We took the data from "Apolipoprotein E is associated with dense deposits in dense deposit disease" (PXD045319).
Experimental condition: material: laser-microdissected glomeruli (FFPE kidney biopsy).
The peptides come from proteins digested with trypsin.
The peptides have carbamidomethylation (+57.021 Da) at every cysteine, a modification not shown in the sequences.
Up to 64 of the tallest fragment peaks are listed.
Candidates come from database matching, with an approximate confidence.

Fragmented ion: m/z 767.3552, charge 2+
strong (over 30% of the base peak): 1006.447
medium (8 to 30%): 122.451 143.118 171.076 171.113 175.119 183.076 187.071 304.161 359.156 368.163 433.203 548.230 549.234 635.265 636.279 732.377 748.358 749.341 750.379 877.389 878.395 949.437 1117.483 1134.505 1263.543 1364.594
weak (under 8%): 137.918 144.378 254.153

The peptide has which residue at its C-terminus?
Arginine, R.

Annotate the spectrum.
y(5) (635.265), b(2) (171.113), y(7) (877.389), y(3) (433.203), a(2) (143.118), y(4) (548.230), y(2) (304.161), internal TEQ (359.156), y(6) (748.358), y(1) (175.119), b(3)-H2O (254.153)

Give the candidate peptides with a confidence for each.
AVTEQGAELSN(deam)EER
Confidence: secure

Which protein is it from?
14-3-3 protein theta (YWHAQ, P27348), residues 28 to 41.

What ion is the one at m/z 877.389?
m/z 877.389 represents y(7), namely the last 7 residues (ELSNEER), charge 1+.

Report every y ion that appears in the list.
y1, y2, y3, y4, y5, y6 and y7.